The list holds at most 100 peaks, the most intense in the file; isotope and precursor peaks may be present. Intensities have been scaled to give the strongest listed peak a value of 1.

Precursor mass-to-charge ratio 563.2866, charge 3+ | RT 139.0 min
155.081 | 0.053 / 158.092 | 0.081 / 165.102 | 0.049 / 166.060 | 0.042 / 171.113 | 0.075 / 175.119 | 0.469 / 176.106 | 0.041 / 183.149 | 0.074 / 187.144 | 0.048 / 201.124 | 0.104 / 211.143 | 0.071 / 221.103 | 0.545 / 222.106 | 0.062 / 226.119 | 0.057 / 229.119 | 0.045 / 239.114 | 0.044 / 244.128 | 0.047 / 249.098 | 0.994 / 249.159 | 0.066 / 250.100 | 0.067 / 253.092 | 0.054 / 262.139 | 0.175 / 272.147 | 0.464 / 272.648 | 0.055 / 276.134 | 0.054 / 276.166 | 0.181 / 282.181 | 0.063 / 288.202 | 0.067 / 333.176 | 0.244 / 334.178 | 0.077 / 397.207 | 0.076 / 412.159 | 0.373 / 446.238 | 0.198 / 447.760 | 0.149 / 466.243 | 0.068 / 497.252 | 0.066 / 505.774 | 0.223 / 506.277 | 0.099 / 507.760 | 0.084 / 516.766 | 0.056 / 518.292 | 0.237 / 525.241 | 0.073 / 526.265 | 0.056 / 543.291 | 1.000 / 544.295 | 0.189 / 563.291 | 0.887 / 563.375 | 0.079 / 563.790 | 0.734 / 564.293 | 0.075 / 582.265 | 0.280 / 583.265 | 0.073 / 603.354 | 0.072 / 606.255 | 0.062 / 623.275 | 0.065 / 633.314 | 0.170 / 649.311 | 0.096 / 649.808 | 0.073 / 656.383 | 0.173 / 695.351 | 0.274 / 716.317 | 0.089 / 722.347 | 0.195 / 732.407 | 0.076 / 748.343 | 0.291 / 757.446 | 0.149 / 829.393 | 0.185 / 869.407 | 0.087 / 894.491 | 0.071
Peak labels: {"175.12": "y1 +R", "446.24": "y4 +GVD", "543.29": "y5 +P", "272.15": "y5^2", "656.38": "y6 +I", "623.28": "b5", "722.35": "b6 +V", "869.41": "b7 +F", "158.09": "y1-NH3", "526.27": "y5-NH3", "606.26": "b5-NH3", "272.65": "y5^2 iso1", "544.30": "y5 iso1"}
Best hit: QIHDEVFYIPGVDR [confident, 99%]
Molecular formula: C77H114N20O23; Bond coverage: 7 of 13; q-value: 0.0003; Organism: Pseudomonas aeruginosa; Neutral mass: 1686.838 Da

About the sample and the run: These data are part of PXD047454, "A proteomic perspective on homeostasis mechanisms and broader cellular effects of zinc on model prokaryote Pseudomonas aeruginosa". Derived from Pseudomonas aeruginosa PAO1. Sample details: material: cells; medium: M9 minimal medium; time: 16 h (mid-log phase). Peptides were generated by digestion with trypsin. The data come from Q Exactive.